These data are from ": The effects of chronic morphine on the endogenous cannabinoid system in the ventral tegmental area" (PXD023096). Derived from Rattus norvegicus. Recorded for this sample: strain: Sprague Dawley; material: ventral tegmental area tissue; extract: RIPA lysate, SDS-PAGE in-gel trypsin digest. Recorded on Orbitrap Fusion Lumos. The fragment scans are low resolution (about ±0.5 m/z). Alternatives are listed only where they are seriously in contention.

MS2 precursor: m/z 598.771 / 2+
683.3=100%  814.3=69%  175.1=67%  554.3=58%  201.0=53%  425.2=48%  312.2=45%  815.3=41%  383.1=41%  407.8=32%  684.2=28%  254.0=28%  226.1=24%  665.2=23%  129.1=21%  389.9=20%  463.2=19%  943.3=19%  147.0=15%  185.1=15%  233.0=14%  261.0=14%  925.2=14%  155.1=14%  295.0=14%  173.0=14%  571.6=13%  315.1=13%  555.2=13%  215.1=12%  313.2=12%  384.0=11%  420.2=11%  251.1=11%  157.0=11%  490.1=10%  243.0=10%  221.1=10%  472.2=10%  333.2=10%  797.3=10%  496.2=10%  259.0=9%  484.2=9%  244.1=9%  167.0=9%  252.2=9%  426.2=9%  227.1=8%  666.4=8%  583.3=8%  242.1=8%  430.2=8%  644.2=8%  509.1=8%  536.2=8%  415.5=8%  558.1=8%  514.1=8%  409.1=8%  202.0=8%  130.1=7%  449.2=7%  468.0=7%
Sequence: [-17.0265]-QAAEMEELHR [almost certain, 99%]
Molecular formula: C49H77N15O18S
Monoisotopic mass: 1195.5292 Da
Intensity explained: 60%
Bond coverage: 7 of 9
Precursor neutral mass: 1195.527 Da
Interpreted peaks: a2 = 155.1; y1 = 175.1; a3 = 226.1; b3 = 254.0; y2 = 312.2; b4 = 383.1; b4 isotope = 384.0; y6²⁺ = 407.8; y3 = 425.2; y3 isotope = 426.2; y7²⁺ = 472.2; b5-H2O = 496.2; b5 = 514.1; y4-H2O = 536.2; y4 = 554.3; y4 isotope = 555.2; y5-H2O = 665.2; y5-H2O isotope = 666.4; y5 = 683.3; y5 isotope = 684.2; y6-NH3 = 797.3; y6 = 814.3; y6 isotope = 815.3; y7 = 943.3